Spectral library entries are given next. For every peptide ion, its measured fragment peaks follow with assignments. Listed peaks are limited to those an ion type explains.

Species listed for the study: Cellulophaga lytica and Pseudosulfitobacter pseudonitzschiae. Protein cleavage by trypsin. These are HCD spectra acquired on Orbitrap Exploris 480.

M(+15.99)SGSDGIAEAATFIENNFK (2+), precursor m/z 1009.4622
[120.081 0.229] "imm F"
[129.103 0.236] "y_1-H2O"
[235.075 0.429] "b_2"
[408.227 0.184] "y_3"
[494.160 0.310] "b_5"
[522.267 0.317] "y_4"
[633.317 0.241] "y_11-H2O^2"
[651.309 0.437] "y_5"
[764.386 0.377] "y_6"
[911.462 0.264] "y_7"
[1012.512 0.496] "y_8"
[1083.545 0.528] "y_9"
[1154.590 0.627] "y_10"
[1283.633 0.386] "y_11"
[1354.664 1.000] "y_12"
Assignment confidence: confident, 99%